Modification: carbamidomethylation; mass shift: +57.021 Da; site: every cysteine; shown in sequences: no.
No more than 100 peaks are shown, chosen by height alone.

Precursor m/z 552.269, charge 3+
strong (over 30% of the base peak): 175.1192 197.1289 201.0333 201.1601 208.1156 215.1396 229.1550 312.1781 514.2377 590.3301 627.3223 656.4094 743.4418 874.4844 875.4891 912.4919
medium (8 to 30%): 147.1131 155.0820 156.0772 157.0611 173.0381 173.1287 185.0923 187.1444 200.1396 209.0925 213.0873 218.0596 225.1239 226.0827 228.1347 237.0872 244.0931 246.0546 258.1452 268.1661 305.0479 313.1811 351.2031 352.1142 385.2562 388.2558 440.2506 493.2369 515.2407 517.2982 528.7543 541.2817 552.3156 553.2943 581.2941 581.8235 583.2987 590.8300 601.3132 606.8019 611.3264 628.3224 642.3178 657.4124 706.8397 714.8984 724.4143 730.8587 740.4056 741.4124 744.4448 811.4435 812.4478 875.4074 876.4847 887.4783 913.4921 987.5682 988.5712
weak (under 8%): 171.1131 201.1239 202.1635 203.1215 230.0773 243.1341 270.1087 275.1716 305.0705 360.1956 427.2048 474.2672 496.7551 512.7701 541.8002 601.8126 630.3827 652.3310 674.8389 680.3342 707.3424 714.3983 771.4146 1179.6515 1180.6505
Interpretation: ELENLAAM(+15.99)DLELQK + a sodium ion in place of a proton (+21.982 Da) (site open)
Match confidence: uncertain
Observed mass: 1653.785 Da
Identified fragments: 215.1396: a2, 225.1239: b2-18, 147.1131: y1, 258.1452: y2-17, 706.8397: y12^2, 528.7543: y9^2, 642.3178: y11^2, 388.2558: y3, 581.2941: b5-18, 493.2369: y8^2, 517.2982: y4, 652.3310: b6-18, 496.7551: y9-64^2, 275.1716: y2, 243.1341: b2, 707.3424: y12^2 13C, 674.8389: y12-64^2, 630.3827: y5

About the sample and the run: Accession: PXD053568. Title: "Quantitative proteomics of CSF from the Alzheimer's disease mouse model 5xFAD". The sample was sourced from Mus musculus. Sample conditions: material: cerebrospinal fluid. The protease here was trypsin. Tandem mass spectra were obtained on Q Exactive HF by means of HCD fragmentation.